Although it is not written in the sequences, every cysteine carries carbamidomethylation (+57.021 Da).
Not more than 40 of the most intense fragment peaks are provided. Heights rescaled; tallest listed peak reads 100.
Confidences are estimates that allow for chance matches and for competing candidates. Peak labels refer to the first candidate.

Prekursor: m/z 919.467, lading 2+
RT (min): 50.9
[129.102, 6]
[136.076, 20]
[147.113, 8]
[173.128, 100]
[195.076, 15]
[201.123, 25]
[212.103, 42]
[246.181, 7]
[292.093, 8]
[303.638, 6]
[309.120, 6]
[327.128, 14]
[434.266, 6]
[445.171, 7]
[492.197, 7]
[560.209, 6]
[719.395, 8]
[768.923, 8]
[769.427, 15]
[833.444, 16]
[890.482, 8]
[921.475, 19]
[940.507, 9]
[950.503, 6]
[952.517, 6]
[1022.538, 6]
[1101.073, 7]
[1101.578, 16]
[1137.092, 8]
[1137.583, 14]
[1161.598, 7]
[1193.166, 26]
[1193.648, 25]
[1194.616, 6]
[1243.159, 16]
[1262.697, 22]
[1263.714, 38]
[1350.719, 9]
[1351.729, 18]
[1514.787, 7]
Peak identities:
m/z 147.113: y1
m/z 246.181: y2
m/z 212.103: b2
m/z 327.128: b3
m/z 129.102: y1-H2O
m/z 195.076: b2-NH3
m/z 309.120: b3-H2O
m/z 136.076: imm(Y)
Proposed peptide: NPDYSPTLYVDDLVVK (high)
Modifications: none | Elemental formula: C84H128N18O28 | Calculated mass: 1836.9145 Da | Protein: Transaldolase (tal, A0A9R0NVB3) | Residues the ladder does not order: N1-P2, Y4-V14

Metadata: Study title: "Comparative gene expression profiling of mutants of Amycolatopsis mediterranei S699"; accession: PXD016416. Source organism: Amycolatopsis mediterranei S699. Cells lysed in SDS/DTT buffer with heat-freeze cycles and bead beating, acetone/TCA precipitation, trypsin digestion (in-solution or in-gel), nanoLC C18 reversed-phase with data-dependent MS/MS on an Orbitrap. Conditions of this sample: material: cells. Digestion of the proteins employed trypsin. Acquisition instrument: Q Exactive.